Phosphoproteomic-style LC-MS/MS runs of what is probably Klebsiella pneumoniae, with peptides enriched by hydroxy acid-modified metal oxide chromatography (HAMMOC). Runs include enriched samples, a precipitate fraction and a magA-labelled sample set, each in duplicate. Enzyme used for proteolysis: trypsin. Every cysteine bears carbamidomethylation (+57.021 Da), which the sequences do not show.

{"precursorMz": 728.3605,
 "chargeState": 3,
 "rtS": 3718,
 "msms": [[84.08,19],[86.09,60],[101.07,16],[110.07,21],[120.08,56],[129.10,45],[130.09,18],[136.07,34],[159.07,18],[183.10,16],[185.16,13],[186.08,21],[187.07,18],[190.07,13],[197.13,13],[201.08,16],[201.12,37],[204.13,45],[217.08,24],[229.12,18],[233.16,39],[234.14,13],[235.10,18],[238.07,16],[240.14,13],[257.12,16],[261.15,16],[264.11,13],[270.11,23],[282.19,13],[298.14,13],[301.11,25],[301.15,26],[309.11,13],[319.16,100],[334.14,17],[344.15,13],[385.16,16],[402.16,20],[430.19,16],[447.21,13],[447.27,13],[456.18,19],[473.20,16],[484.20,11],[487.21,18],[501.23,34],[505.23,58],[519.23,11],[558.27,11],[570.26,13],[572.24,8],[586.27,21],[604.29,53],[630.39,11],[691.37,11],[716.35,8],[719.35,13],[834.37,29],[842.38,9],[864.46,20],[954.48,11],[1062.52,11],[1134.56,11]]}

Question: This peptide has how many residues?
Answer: 21 amino acid residues.

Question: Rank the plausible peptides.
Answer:
* VTDGQAFDLDASVFLVGEDGK, confident

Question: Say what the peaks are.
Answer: 84.08: Imm-K-NH3; 86.09: Imm-L/I; 101.07: Imm-Q; 120.08: Imm-F; 130.09: y1-NH3; 159.07: internal-AS; 201.12: b2; 204.13: y2; 217.08: internal-TD; 229.12: internal-DL; 257.12: internal-GQA; 298.14: b3-H2O; 301.11: internal-DGQ; 301.15: y3-H2O; 319.16: y3; 334.14: internal-AFD; 344.15: internal-DLD; 402.16: internal-TDGQ; 430.19: y4-H2O; 447.27: internal-SVFL; 484.20: b5-NH3; 487.21: y5-H2O; 501.23: b5; 505.23: y5; 572.24: b6; 586.27: y6-H2O; 604.29: y6; 719.35: b7; 834.37: b8; 864.46: y8

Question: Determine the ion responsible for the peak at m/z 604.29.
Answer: The peak at m/z 604.29 is assigned to y6, which represents the last 6 residues (VGEDGK), charge 1+.